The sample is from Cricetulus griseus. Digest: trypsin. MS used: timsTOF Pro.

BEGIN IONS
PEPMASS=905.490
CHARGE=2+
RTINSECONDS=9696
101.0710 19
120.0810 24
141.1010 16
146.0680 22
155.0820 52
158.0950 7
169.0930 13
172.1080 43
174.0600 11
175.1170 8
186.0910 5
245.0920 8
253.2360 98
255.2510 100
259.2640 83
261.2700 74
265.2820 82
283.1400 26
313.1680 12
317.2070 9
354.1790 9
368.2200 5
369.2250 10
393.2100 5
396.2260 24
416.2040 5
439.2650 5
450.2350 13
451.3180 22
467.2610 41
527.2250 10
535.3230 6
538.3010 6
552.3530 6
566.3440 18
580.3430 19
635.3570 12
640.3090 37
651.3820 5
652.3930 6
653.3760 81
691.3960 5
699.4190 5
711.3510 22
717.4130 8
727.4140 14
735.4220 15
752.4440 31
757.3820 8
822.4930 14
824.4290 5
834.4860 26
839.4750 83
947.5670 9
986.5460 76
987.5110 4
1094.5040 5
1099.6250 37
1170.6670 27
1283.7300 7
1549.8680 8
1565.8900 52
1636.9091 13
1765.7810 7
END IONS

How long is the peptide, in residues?
14 residues.

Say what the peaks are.
101.0710 Imm-Q
120.0810 Imm-F
174.0600 b1
245.0920 b2
283.1400 int PGQ
451.3180 y1
467.2610 int PGQLA
527.2250 b5
566.3440 y2
580.3430 int PGQLAL
640.3090 b6
653.3760 y3
711.3510 b7
735.4220 y4-NH3
752.4440 y4
824.4290 b8
839.4750 y5
986.5460 y6
1099.6250 y7
1170.6670 y8
1565.8900 y12
1636.9091 y13

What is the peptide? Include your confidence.
  (+42.01)-MAPGQLALFSVSDK(+304.21)	very high, 99%